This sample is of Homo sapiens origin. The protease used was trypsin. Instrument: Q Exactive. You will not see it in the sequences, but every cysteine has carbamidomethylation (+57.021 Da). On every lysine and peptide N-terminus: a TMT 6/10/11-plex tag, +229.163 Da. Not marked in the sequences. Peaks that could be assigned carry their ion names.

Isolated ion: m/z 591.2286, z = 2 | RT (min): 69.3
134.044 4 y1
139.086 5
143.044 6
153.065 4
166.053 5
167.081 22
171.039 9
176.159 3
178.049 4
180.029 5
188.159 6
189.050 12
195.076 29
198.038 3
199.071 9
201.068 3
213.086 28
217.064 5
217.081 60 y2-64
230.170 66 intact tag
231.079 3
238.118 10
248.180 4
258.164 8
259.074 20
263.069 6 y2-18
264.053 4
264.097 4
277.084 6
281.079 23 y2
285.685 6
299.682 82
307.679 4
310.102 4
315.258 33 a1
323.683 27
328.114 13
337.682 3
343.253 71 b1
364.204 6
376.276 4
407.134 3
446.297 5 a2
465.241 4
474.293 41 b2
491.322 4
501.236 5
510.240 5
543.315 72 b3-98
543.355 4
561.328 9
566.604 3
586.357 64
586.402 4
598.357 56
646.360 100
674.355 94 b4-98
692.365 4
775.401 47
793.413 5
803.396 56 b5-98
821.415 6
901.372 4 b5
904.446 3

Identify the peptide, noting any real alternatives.
1. LMS(ph)MEM(ox)D (99%)

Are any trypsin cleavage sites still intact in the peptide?
Zero missed sites.